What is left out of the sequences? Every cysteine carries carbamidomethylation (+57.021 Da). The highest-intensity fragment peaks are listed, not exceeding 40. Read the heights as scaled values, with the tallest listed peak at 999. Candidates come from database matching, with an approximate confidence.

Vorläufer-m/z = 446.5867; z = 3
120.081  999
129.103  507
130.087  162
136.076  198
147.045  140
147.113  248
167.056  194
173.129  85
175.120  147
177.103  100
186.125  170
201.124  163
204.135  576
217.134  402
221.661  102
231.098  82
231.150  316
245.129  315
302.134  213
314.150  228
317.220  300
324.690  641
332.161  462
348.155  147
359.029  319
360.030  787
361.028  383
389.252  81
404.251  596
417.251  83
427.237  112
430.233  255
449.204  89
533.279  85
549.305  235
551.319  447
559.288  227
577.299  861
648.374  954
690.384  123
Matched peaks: 147.113 y1 | 204.135 y2 | 317.220 y3 | 404.251 y4 | 551.319 y5 | 648.374 y6 | 324.690 y6++ | 430.233 b4 | 577.299 b5 | 690.384 b6 | 129.103 y1-H2O | 130.087 y1-NH3 | 186.125 y2-H2O | 559.288 b5-H2O | 549.305 a5 | 173.129 int(SL-CO) | 201.124 int(SL) | 217.134 int(PF-CO) | 231.098 int(TE) | 245.129 int(PF) | 302.134 int(TEA) | 314.150 int(PFS-H2O) | 332.161 int(PFS) | 348.155 int(EAF) | 449.204 int(TEAF) | 120.081 imm. F
Top candidate: KTEAFIPFSLGK (confidence 0.99)
Modified residues: none | Calculated monoisotopic mass: 1336.7391 Da | Intensity explained: 76% | Protein: Cytochrome P450 2B6 (CYP2B6, P20813) | Residues: 422-433 | Protein's organism: Homo sapiens

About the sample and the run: Sample source (organism): Homo sapiens. Recorded for this sample: material: liver tissue; method: LC-MS/MS, Q Exactive HF. Proteolytic enzyme: trypsin. Note that fragmentation was by HCD.